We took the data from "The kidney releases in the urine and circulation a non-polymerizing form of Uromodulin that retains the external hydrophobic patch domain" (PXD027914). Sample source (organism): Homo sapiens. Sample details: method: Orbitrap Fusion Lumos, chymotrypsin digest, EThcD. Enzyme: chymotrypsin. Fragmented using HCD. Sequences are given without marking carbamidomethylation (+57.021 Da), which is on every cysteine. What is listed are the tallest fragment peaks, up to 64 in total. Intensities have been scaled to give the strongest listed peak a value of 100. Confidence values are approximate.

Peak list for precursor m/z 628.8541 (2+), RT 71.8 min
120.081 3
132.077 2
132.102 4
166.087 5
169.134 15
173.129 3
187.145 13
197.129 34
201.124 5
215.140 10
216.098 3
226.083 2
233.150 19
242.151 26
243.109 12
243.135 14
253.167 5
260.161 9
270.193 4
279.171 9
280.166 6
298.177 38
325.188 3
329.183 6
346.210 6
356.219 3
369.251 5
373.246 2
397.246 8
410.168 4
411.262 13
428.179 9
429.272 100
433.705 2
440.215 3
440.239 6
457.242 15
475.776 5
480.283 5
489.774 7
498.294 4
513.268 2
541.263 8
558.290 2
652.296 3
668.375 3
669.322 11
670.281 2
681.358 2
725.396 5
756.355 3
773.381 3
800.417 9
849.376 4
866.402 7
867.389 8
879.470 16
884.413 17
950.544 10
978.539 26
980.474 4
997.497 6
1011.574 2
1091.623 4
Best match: IRPATEGPGVLF, very high, 99%
Elemental formula: C58H93N15O16
Precursor error: +0.9 ppm
Matched intensity: 17%
Backbone bonds with an ion: 6 of 11
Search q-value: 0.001
Protein match: Collagen alpha-1(XVIII) chain (COL18A1, P39060)
Residues: 513-524
Species: Homo sapiens
Measured neutral mass: 1255.694 Da
Order not shown by the fragments: I1-R2, P3-E6, P8-G9
Assignments:
* 166.087 = y1 +F
* 279.171 = y2 +L
* 270.193 = b2 +IR
* 668.375 = b6
* 725.396 = b7 +G
* 879.470 = b9 +PG
* 440.239 = b9 2+
* 978.539 = b10 +V
* 489.774 = b10 2+
* 1091.623 = b11 +L
* 253.167 = b2-NH3
* 950.544 = a10
* 120.081 = imm F